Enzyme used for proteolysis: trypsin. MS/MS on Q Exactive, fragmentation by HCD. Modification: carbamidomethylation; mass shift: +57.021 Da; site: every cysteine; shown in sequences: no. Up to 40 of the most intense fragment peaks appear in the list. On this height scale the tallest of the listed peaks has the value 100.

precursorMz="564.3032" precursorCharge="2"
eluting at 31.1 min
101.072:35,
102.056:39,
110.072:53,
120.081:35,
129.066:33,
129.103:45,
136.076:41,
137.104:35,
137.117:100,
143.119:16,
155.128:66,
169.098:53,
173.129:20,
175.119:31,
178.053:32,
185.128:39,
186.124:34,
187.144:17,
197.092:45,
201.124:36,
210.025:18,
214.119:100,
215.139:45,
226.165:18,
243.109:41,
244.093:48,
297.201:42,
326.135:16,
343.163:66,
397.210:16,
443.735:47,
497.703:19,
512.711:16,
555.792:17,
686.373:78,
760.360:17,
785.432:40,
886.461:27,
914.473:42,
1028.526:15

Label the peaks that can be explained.
101.072 imm(Q), 102.056 imm(E), 120.081 imm(F), 137.117 y1-H2O, 155.128 y1, 186.124 a2, 197.092 b2-NH3, 214.119 b2, 226.165 y2, 297.201 y3, 326.135 b3-NH3, 343.163 b3, 555.792 prec-NH3++, 686.373 y6, 785.432 y7, 914.473 y8, 1028.526 y9

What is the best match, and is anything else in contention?
VNEVNQFAAK(+8) [99%]

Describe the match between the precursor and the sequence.
By calculation the m/z is 564.3004, which means an error of +5.0 ppm.

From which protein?
Spectrin alpha chain, non-erythrocytic 1 (SPTAN1, Q13813, Homo sapiens), residues 205 to 214.

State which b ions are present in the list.
b2 and b3.